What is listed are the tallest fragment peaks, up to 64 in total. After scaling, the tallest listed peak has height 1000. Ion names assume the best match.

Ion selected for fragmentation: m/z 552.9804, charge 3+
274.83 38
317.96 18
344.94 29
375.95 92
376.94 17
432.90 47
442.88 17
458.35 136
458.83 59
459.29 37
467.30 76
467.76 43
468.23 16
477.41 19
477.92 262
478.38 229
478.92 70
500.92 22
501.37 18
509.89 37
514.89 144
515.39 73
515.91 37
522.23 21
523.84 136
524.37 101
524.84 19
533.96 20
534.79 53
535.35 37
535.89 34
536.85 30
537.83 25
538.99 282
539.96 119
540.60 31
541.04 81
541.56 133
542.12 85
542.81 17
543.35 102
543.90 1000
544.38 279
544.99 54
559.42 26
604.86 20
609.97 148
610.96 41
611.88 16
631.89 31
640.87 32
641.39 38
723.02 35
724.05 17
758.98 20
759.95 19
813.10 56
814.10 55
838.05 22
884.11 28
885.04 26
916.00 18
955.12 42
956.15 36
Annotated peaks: y1 375.95, y2 538.99, y3 609.97, b9 2+ 523.84, y1 iso1 376.94, y2 iso1 539.96, y3 iso1 610.96
Likeliest peptide: ESHRLPVDIAYK[TMT6plex] - 95%
Modifications: a TMT 6/10/11-plex tag on K12
Chemical formula: C72[13C]4H122N19[15N]O21
Monoisotopic mass: 1655.9198 Da
Matched intensity: 17%
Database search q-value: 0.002
Protein match: Desmoplakin (DSP, P15924)
Location: 2382-2393
Organism: Homo sapiens
Precursor neutral mass: 1655.919 Da

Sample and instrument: This sample is of Homo sapiens origin. Conditions of this sample: material: lens capsule; fraction: 21% acetonitrile elution step. The proteins underwent trypsin digestion. MS instrument: Orbitrap Fusion | fragmentation: CID. MS2 resolution: low (0.5 m/z tolerance).